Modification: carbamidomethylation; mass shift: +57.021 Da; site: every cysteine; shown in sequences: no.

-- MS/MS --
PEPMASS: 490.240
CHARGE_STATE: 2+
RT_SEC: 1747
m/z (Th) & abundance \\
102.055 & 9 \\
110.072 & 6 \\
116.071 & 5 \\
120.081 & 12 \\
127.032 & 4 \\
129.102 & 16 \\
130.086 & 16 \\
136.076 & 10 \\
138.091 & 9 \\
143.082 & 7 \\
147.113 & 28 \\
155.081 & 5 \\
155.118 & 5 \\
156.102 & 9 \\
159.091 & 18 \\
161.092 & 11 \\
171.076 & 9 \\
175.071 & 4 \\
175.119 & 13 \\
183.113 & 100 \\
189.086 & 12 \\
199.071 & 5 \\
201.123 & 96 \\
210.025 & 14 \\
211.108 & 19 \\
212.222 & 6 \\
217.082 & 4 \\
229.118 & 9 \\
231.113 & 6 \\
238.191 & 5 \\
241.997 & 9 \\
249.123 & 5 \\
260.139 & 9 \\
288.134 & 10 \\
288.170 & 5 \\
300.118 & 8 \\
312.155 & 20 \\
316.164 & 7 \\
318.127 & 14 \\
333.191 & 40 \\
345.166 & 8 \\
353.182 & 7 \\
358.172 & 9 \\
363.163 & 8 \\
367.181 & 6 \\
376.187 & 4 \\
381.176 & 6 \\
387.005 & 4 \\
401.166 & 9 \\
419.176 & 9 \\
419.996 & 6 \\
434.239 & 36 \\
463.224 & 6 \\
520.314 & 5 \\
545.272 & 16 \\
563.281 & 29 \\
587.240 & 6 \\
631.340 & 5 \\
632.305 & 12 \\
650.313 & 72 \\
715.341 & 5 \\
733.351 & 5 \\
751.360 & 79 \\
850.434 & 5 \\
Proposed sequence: EVTSETWK
P(correct): 0.99
Mods: none
Intensity explained: 66%
Bonds covered: 7 of 7
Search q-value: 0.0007
Protein: Neural cell adhesion molecule 2 (Ncam2, A0ABK0LEM6)
Position in protein: 536-543
Neutral mass: 978.465 Da
Residues the ladder does not order: none
Fragment ions: {"147.113": "y1", "333.191": "y2", "434.239": "y3", "563.281": "y4", "650.313": "y5", "751.360": "y6", "376.187": "y6^2+", "850.434": "y7", "229.118": "b2", "129.102": "y1-H2O", "130.086": "y1-NH3", "316.164": "y2-NH3", "545.272": "y4-H2O", "632.305": "y5-H2O", "733.351": "y6-H2O", "367.181": "y6-H2O^2+", "211.108": "b2-H2O", "312.155": "b3-H2O", "102.055": "a1", "201.123": "a2", "161.092": "int(TS-CO)", "171.076": "int(TS-H2O)", "189.086": "int(TS)", "199.071": "int(SE-H2O)", "217.082": "int(SE)", "260.139": "int(TW-CO)", "288.134": "int(TW)", "300.118": "int(TSE-H2O)", "318.127": "int(TSE)", "419.176": "int(TSET)", "159.091": "W immonium"}

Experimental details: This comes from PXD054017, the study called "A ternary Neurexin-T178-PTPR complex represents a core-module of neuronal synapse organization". Organisms in this study: Mus musculus and Rattus norvegicus. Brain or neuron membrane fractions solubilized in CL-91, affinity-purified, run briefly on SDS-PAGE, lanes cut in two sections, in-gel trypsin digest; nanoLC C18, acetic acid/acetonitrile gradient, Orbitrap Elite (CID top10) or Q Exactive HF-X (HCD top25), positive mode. The digesting enzyme was trypsin.